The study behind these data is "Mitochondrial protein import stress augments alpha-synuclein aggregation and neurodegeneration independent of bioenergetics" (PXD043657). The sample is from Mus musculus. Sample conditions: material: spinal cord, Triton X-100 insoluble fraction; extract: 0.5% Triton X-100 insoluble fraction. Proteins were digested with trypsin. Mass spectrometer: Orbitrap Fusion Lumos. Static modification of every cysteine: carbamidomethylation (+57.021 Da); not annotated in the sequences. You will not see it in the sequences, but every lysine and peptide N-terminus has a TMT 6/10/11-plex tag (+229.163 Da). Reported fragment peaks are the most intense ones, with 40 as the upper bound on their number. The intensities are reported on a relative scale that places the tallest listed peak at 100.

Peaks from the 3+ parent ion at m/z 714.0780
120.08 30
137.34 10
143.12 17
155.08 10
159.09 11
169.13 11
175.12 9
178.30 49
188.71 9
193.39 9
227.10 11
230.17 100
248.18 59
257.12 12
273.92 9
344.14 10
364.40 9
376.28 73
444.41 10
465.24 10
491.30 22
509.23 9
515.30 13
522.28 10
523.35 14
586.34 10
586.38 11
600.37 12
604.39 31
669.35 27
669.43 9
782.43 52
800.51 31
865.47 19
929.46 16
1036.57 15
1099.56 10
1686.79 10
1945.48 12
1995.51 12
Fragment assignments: 376.28 y1 | 491.30 y2 | 604.39 y3 | 800.51 y5 | 522.28 b2 | 669.35 b3 | 782.43 b4 | 929.46 b5 | 1099.56 b7 | 586.38 y3-H2O | 865.47 b5-CH4SO | 120.08 imm. F | 230.17 cleaved tag
Match: YEFLM(ox)LGIQPVIDK
Confidence: 99%
Alternatives: nothing close
Mods: oxidation on M5
Calculated monoisotopic mass: 2139.2055 Da
Precursor mass error: +3.1 ppm
Backbone bonds with an ion: 9 of 13
Precursor neutral mass: 2139.212 Da
Order taken from the database: Y1-E2, L6-G7, I8-Q9, P10-V11